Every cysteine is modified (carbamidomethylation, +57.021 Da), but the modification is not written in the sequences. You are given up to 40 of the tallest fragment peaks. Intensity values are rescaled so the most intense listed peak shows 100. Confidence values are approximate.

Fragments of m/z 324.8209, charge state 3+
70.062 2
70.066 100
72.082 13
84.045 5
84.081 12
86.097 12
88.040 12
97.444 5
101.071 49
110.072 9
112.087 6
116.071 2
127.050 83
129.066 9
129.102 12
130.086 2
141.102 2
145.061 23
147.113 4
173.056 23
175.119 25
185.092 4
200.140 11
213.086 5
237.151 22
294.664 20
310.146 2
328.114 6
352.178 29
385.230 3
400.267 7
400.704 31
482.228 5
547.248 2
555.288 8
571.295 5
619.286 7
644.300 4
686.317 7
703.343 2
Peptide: GDPDDAARR
Probability correct: 99%
Formula: C37H61N15O16
Calculated mass: 971.4421 Da
Mass error: -1.2 ppm
Backbone bonds with an ion: 5 of 8
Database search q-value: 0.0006
Source protein: Neurochondrin (Ncdn, Q9Z0E0)
Position in protein: 141-149
Neutral mass: 971.441 Da
Order taken from the database: G1-D2, A6-R8
Assignments:
70.062 2 none
70.066 100 immonium P
72.082 13 none
84.045 5 none
84.081 12 none
86.097 12 none
88.040 12 immonium D
97.444 5 none
101.071 49 none
110.072 9 none
112.087 6 immonium R-NH3
116.071 2 none
127.050 83 none
129.066 9 none
129.102 12 none
130.086 2 none
141.102 2 none
145.061 23 a2
147.113 4 none
173.056 23 b2
175.119 25 y1
185.092 4 int(DP-CO)
200.140 11 none
213.086 5 int(DP)
237.151 22 y4++
294.664 20 y5++
310.146 2 none
328.114 6 int(DPD)
352.178 29 y6++
385.230 3 y3-NH3
400.267 7 none
400.704 31 y7++
482.228 5 none
547.248 2 none
555.288 8 none
571.295 5 y5-NH3
619.286 7 none
644.300 4 none
686.317 7 y6-NH3
703.343 2 y6

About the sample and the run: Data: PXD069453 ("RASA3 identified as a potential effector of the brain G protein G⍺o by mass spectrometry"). Species of origin: Mus musculus. Conditions of this sample: material: whole brain lysate immunoprecipitate; treatment: anti-Gαo IP, GDP; dose: 100 µM nucleotide; extract: gel plug in-gel tryptic digest. The digesting enzyme was trypsin. Mass spectrometer Q Exactive Plus, fragmentation HCD.